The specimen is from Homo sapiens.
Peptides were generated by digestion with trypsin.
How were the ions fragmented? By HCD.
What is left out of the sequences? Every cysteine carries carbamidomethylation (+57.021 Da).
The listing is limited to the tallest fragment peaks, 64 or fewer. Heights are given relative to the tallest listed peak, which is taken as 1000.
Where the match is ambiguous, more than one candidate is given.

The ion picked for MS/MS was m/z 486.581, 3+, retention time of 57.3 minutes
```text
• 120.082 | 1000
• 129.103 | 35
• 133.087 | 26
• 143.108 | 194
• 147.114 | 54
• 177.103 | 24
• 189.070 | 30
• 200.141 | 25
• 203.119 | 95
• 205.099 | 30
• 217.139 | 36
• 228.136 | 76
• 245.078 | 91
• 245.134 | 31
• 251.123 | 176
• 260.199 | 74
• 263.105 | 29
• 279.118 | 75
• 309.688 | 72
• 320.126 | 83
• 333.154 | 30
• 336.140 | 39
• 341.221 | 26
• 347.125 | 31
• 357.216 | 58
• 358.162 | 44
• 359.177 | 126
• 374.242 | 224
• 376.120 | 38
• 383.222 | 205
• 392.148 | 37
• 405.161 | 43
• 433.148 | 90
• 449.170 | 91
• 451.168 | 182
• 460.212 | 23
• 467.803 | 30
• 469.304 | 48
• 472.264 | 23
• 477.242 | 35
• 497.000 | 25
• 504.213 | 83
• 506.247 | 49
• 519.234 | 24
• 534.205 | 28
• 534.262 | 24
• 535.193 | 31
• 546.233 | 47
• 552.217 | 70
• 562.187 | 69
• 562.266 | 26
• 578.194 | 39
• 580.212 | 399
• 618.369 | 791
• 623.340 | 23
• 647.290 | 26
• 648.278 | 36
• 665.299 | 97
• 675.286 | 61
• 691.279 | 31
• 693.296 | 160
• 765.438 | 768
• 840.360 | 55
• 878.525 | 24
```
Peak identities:
y1: 147.114
y2: 260.199
y3: 374.242
y5: 618.369
y5^2: 309.688
y6: 765.438
y6^2: 383.222
y7: 878.525
b2: 189.070
b3: 336.140
b4: 451.168
b5: 580.212
b6: 693.296
b7: 840.360
y1-18: 129.103
y3-17: 357.216
b6-18: 675.286
a5: 552.217
a6: 665.299
int(GF-28): 177.103
int(IN-28): 200.141
int(GF): 205.099
int(MI-28): 217.139
int(IN): 228.136
int(DE): 245.078
int(MI): 245.134
int(FM-28): 251.123
int(FD): 263.105
int(FM): 279.118
int(GFD): 320.126
int(INL): 341.221
int(DEI): 358.162
int(MIN): 359.177
int(FDE): 392.148
int(GFDE): 449.170
int(MINL): 472.264
int(FMIN): 506.247
immonium F: 120.082
Sequences that fit:
- MGFDEIFMINLK, 99%
Molecular formula: C67H104N14O18S2
Theoretical neutral mass: 1456.7094 Da
Cleavages seen: 9 of 11
Stretches of unproven order: M1-G2, M8-I9